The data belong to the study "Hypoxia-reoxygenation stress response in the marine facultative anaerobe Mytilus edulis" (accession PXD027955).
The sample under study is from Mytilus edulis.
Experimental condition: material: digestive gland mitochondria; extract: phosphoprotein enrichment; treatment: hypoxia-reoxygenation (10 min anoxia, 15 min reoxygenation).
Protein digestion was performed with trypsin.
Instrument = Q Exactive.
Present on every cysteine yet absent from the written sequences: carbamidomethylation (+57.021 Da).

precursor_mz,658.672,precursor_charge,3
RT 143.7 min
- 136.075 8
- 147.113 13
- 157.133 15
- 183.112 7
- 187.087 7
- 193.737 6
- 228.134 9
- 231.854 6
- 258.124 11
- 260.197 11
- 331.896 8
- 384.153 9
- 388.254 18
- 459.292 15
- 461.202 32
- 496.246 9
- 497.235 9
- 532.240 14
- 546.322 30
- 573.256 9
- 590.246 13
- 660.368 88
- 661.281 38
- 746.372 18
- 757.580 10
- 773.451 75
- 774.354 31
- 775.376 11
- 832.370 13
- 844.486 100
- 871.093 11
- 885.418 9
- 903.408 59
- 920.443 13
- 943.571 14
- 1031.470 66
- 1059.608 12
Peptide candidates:
#1 APTFDELEQVALNSAGALK 90%
Modified residues: none
Chemical formula: C87H140N22O30
Theoretical neutral mass: 1973.0106 Da
Share of listed intensity explained: 70%
Bonds covered: 12 of 18
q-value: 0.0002
Marked peaks: y9 = 844.486 | y7 = 660.368 | y8 = 773.451 | b9 = 1031.470 | b8 = 903.408 | b6 = 661.281 | internal PTFD = 461.202 | y6 = 546.322 | y4 = 388.254 | y5 = 459.292 | b5 = 532.240 | internal PTFDE = 590.246 | y1 = 147.113 | y2 = 260.197 | internal QV = 228.134